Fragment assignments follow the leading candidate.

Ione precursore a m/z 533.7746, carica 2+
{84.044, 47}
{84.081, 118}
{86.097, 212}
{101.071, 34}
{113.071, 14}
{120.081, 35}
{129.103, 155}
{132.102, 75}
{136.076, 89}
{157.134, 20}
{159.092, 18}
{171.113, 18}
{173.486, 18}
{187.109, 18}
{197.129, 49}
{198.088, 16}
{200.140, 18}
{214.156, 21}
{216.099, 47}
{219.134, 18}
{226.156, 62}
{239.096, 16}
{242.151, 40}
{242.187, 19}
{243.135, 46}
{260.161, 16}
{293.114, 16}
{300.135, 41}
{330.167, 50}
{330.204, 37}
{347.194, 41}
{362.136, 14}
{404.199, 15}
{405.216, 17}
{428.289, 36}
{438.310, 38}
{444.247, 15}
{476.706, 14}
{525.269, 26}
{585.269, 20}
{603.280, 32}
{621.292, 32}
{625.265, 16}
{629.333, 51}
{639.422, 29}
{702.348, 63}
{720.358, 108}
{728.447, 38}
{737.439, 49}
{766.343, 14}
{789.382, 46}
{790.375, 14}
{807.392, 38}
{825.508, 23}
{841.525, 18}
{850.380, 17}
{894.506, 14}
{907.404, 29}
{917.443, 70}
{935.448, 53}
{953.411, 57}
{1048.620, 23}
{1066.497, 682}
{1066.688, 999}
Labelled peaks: 132.102 y(1) +L; 260.161 y(2) +Q; 347.194 y(3) +S; 242.151 b(2) +QL; 405.216 b(3) +Y; 621.292 b(5) +ES; 720.358 b(6) +V; 807.392 b(7) +S; 935.448 b(8) +Q; 243.135 y(2)-NH3; 330.167 y(3)-NH3; 603.280 b(5)-H2O; 702.348 b(6)-H2O; 789.382 b(7)-H2O; 917.443 b(8)-H2O; 101.071 a(1); 214.156 a(2); 525.269 p-NH3²⁺; 84.044 imm(E-H2O); 86.097 imm(L/I); 136.076 imm(Y)
Best match: QLYESVSQL, 0.75; alternatively TKDFEVSQL, 0.20; alternatively KDVDVYSQI, 0.05
The evidence is split between these peptides.
Observed mass: 1065.535 Da

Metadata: Source species: Homo sapiens. Experimental condition: run type: fraction series; strain: SK-N-MC expressing HLA-A*02:01; material: cells; health: Ewing sarcoma; treatment: untreated; extract: HLA class I peptides (bb7.2 immunoprecipitation); fraction: 9. Digestion: none; peptides measured without protease treatment. These spectra were measured on Orbitrap Fusion.